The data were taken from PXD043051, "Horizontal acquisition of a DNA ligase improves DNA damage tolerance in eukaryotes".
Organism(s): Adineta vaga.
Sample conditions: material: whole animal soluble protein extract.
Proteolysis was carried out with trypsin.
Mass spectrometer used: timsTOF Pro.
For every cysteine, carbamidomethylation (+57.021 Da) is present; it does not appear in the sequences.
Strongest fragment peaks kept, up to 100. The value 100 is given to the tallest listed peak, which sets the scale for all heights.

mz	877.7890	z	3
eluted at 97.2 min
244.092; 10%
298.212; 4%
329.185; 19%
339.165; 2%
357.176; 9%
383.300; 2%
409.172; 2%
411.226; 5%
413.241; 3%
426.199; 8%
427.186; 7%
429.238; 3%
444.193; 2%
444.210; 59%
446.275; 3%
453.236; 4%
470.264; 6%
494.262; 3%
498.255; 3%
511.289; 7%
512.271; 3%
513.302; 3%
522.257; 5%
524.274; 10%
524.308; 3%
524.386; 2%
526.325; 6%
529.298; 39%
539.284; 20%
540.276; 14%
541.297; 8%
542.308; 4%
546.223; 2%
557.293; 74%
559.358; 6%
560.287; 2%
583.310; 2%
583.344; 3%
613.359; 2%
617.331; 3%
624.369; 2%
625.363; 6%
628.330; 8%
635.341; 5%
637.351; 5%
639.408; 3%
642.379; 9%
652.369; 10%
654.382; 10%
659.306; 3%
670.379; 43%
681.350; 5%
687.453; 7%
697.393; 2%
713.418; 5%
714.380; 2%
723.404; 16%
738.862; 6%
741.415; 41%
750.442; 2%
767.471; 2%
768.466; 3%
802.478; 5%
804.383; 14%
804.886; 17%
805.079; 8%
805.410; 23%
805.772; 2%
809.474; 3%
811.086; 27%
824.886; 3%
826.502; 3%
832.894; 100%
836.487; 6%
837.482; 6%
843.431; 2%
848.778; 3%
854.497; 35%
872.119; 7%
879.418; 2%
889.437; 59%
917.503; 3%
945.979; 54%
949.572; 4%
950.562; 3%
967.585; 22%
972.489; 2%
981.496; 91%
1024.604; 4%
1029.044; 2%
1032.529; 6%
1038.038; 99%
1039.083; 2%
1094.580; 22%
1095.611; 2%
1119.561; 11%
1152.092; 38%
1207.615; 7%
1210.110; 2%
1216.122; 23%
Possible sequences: {"SLQDIIAILGMDELSDDDKLTVAR": "99%"}
Modifications: none
Calculated monoisotopic mass: 2630.3473 Da
Matched intensity: 83%
Backbone bonds with an ion: 19 of 23
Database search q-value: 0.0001
Precursor neutral mass: 2630.345 Da
Order taken from the database: E13-L14, T21-R24
Explained peaks: 244.092 is QD internal; 298.212 is IIA internal; 329.185 is b_3+; 357.176 is LQD internal; 413.241 is DIIA internal; 426.199 is b_4-H2O+; 427.186 is b_4-NH3+; 444.210 is b_4+; 446.275 is y_4+; 470.264 is LQDI internal; 529.298 is a_5+; 539.284 is b_5-H2O+; 557.293 is b_5+; 559.358 is y_5+; 560.287 is y_10++; 642.379 is a_6+; 652.369 is b_6-H2O+; 670.379 is b_6+; 681.350 is y_12++; 687.453 is y_6+; 713.418 is a_7+; 723.404 is b_7-H2O+; 738.862 is y_13++; 741.415 is b_7+; 802.478 is y_7+; 804.383 is y_14++; 804.886 is y_14++ 13C; 811.086 is y_22+++; 826.502 is a_8+; 832.894 is y_15++; 836.487 is b_8-H2O+; 848.778 is y_23+++; 854.497 is b_8+; 872.119 is precursor-NH3+++; 889.437 is y_16++; 917.503 is y_8+; 945.979 is y_17++; 949.572 is b_9-H2O+; 950.562 is b_9-NH3+; 967.585 is b_9+; 972.489 is y_18-H2O++; 981.496 is y_18++; 1024.604 is b_10+; 1032.529 is y_9+; 1038.038 is y_19++; 1094.580 is y_20++; 1119.561 is y_10+; 1152.092 is y_21++; 1207.615 is y_22-NH3++; 1216.122 is y_22++